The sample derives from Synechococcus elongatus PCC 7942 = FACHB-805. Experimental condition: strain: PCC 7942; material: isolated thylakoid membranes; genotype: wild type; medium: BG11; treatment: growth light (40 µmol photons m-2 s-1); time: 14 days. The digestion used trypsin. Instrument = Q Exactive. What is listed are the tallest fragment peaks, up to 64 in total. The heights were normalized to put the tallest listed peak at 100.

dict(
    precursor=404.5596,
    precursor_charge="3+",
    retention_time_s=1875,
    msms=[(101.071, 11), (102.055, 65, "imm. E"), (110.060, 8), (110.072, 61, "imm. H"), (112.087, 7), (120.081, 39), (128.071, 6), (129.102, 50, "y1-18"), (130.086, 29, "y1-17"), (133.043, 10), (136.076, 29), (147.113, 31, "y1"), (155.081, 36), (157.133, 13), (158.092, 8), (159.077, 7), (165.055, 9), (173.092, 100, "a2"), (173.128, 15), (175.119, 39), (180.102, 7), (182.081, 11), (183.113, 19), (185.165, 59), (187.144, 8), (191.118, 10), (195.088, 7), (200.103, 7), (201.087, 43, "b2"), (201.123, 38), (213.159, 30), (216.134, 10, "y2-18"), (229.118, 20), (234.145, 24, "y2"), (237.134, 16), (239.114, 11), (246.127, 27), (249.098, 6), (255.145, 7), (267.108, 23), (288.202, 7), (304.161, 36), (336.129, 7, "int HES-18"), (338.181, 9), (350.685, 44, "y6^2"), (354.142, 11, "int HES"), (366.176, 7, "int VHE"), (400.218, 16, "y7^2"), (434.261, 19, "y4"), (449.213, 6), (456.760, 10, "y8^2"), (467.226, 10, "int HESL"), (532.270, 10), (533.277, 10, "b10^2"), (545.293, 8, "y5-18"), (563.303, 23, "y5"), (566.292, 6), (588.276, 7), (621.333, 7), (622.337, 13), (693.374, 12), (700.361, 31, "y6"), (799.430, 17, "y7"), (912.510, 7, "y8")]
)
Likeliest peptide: AEVLVHESLSK
How sure: 99%
Alternatives: n/a
Modified residues: none
Formula: C53H90N14O18
Monoisotopic mass: 1210.6558 Da
Backbone bonds with an ion: 8 of 10
Organism: Synechococcus elongatus
Precursor neutral mass: 1210.657 Da
Order not shown by the fragments: A1-E2, S8-L9